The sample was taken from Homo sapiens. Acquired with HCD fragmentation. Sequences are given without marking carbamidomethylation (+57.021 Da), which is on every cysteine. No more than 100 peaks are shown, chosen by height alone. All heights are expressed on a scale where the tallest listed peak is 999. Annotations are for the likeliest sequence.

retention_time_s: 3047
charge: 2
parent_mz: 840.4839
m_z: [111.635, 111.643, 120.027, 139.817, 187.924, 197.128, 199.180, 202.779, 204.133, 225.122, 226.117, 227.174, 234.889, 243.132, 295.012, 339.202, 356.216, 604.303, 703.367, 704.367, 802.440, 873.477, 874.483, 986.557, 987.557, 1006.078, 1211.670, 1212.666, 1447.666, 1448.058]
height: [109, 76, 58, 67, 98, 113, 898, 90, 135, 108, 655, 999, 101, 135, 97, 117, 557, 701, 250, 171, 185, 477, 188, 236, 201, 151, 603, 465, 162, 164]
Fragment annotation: 204.133 y2, 604.303 y7, 703.367 y8, 802.440 y9, 873.477 y10, 986.557 y11, 1211.670 y13, 227.174 b2, 356.216 b3, 199.180 a2, 225.122 LE-H2O internal, 226.117 PQ internal, 243.132 LE internal, 339.202 LPQ internal, 704.367 y8 isotope, 874.483 y10 isotope, 987.557 y11 isotope, 1212.666 y13 isotope
Possible sequences:
1) LLELPQIAVVGGQSAGK [99%]
Precursor mass error: -5.1 ppm; Observed mass: 1678.953 Da; Residues the ladder does not order: P5-Q6, G11-A15, G16-K17